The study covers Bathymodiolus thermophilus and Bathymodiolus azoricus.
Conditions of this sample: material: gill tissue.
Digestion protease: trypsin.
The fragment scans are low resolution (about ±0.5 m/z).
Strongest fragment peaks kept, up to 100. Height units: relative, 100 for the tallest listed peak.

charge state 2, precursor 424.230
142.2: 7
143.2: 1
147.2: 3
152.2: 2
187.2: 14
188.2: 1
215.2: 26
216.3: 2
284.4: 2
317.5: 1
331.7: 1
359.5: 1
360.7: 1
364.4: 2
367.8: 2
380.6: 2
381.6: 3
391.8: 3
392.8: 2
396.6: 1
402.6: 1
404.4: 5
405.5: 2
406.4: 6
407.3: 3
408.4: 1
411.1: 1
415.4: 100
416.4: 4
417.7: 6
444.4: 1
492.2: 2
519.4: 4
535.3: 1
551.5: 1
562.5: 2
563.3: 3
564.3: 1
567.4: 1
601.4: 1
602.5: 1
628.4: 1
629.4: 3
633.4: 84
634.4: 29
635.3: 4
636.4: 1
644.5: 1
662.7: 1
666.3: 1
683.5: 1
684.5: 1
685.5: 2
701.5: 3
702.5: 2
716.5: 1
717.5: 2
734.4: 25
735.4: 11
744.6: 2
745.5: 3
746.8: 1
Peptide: ITNDSAVK
Estimated confidence: 99%
PTMs: none | Monoisotopic mass: 846.4447 Da | Order taken from the database: S5-V7
Labelled peaks:
147.2: y1
404.4: y4
519.4: y5
633.4: y6
734.4: y7
367.8: y7++
215.2: b2
701.5: b7
187.2: a2
415.4: precursor-H2O++
405.5: y4 isotope
634.4: y6 isotope
702.5: b7 isotope
735.4: y7 isotope